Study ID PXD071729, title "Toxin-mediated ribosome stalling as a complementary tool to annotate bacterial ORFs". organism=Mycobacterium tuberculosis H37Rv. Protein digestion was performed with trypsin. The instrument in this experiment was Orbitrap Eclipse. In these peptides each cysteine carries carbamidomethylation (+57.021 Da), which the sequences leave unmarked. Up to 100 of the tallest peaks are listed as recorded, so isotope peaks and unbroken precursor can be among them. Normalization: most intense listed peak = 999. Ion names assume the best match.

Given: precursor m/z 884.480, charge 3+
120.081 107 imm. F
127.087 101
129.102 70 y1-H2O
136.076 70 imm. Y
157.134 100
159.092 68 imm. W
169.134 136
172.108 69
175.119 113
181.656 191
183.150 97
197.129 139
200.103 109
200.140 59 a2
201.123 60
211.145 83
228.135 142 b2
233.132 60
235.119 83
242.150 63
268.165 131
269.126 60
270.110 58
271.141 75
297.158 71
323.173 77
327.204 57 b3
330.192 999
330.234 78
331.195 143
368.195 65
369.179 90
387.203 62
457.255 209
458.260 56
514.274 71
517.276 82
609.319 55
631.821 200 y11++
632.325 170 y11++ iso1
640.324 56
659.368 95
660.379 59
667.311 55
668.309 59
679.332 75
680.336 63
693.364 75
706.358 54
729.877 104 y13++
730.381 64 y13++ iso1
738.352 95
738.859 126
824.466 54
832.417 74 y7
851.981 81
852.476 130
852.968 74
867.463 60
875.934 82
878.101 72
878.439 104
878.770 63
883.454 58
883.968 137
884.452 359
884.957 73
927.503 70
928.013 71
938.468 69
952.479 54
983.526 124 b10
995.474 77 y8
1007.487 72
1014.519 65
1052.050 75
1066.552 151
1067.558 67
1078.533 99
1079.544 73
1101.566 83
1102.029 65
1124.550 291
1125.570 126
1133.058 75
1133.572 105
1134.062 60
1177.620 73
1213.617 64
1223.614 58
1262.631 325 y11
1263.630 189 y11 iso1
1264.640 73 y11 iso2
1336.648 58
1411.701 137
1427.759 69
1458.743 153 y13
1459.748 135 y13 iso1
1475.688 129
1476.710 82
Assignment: VQVGMVGVNVPIPVPVAYHTFGGWK (prob. 90%)
Modifications: none
Molecular formula: C126H191N31O30S
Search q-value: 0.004
Source protein: methylmalonate-semialdehyde dehydrogenase (CoA acylating) (mmsA, O53816)
Residues: 442-466
Order not shown by the fragments: V1-Q2, G4-V10, P11-I12, P13-V14, P15-A17, H19-K25